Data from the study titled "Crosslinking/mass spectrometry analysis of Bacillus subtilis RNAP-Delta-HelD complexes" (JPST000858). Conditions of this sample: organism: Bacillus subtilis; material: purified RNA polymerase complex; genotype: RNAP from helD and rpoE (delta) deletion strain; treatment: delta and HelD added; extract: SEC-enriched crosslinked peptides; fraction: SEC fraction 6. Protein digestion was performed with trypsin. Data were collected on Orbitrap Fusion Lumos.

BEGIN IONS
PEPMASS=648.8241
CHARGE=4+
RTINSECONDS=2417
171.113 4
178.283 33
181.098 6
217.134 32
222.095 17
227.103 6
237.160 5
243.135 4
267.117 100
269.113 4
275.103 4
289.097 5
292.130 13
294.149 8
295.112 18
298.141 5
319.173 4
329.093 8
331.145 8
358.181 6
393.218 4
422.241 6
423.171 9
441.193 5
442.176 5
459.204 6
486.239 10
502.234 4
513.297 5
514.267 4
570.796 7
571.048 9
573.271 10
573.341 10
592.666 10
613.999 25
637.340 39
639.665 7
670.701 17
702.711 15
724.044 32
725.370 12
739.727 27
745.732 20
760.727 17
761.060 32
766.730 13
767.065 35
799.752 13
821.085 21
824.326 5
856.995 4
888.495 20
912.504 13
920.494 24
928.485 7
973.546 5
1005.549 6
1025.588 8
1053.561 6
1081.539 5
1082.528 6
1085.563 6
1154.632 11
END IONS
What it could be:
- MYQC[Carbamidomethyl]GLPKEM[Oxidation]ALELFKPFVM[Oxidation]K [99%]
Intensity explained: 54%; Bonds covered: 11 of 20; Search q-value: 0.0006; Measured neutral mass: 2591.267 Da
Assignments: 171.113 -> internal GL | 243.135 -> internal LE | 267.117 -> a2 | 289.097 -> internal QC[Carbamidomethyl] | 292.130 -> internal YQ | 294.149 -> y2 | 295.112 -> b2 | 319.173 -> y5 2+ | 331.145 -> internal C[Carbamidomethyl]GL | 393.218 -> y3 | 423.171 -> b3 | 459.204 -> internal QC[Carbamidomethyl]GL | 502.234 -> internal PKEM[Oxidation] | 513.297 -> y8 2+ | 573.271 -> internal PKEM[Oxidation]A | 573.341 -> y5-CH4SO | 613.999 -> y15 3+ | 637.340 -> y5 | 670.701 -> y17 3+ | 724.044 -> y18 3+ | 766.730 -> y19 3+ | 821.085 -> y20 3+ | 888.495 -> y15-CH4SO 2+ | 912.504 -> y7 | 920.494 -> y15 2+ | 973.546 -> y17-CH4SO 2+ | 1005.549 -> y17 2+ | 1025.588 -> y8 | 1053.561 -> y18-CH4SO 2+ | 1085.563 -> y18 2+ | 1154.632 -> y9